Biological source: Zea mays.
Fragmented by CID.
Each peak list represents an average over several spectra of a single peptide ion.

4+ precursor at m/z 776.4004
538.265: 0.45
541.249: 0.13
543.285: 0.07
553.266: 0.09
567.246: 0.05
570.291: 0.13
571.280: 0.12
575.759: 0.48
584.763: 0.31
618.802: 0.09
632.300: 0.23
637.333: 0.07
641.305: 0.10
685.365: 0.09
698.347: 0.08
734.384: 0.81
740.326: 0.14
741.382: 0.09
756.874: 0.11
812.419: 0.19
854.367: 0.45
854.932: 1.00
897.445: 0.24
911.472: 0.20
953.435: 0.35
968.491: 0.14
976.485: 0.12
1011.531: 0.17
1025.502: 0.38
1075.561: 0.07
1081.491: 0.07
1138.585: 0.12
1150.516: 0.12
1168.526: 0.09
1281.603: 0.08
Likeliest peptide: ASAHPFENVQSLLPVTSWLGAYPVPEHR
Chance of being right: 99%
Molecular formula: C143H212N38O40
Theoretical neutral mass: 3101.5723 Da
Cleavages seen: 14 of 27
Residues the ladder does not order: A1-E7, P14-V15, T16-W18, G20-A21, P25-R28
Labelled peaks:
y(4)	538.265
b(10)^2+	541.249
y(15)^3+	570.291
int. PVTSW	571.280
b(11)-18^2+	575.759
b(11)^2+	584.763
b(12)-18^2+	632.300
y(5)	637.333
b(12)^2+	641.305
y(6)	734.384
b(7)	740.326
y(13)^2+	756.874
b(8)	854.367
y(15)^2+	854.932
y(7)	897.445
y(16)^2+	911.472
b(9)	953.435
y(18)^2+	1011.531
y(9)	1025.502
y(19)^2+	1075.561
b(10)	1081.491
y(10)	1138.585
b(11)-18	1150.516
b(11)	1168.526
b(12)	1281.603